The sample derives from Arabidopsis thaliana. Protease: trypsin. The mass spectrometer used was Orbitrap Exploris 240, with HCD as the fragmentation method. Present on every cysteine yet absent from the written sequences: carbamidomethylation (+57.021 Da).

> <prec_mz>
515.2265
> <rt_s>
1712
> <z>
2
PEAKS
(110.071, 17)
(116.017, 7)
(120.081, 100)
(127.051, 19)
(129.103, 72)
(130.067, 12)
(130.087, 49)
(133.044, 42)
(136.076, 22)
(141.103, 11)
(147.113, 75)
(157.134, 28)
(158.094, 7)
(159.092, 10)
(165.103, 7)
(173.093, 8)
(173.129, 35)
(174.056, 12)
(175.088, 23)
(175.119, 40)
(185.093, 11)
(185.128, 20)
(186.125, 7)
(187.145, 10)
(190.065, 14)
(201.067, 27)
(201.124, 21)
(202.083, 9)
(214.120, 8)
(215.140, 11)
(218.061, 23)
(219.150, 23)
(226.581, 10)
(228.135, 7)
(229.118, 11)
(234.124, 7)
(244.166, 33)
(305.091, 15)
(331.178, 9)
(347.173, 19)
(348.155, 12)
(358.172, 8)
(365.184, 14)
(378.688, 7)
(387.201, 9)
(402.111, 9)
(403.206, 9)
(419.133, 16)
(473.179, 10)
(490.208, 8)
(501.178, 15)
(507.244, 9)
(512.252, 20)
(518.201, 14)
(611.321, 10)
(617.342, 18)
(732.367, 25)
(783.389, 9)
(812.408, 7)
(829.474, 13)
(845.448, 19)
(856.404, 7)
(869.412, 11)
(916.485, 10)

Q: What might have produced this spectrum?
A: CGSNVFW[Dioxidation]K
How sure: 90%

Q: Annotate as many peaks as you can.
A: 147.113 y1, 365.184 y2, 512.252 y3, 611.321 y4, 812.408 y6, 869.412 y7, 218.061 b2, 305.091 b3, 419.133 b4, 518.201 b5, 129.103 y1-H2O, 130.087 y1-NH3, 347.173 y2-H2O, 348.155 y2-NH3, 402.111 b4-NH3, 501.178 b5-NH3, 133.044 a1, 190.065 a2, 490.208 a5, 358.172 internal GSNV, 120.081 imm F, 159.092 imm W

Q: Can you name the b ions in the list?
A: b2, b3, b4 and b5.

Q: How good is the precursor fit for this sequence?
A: -0.1 ppm, based on a calculated m/z of 515.2266.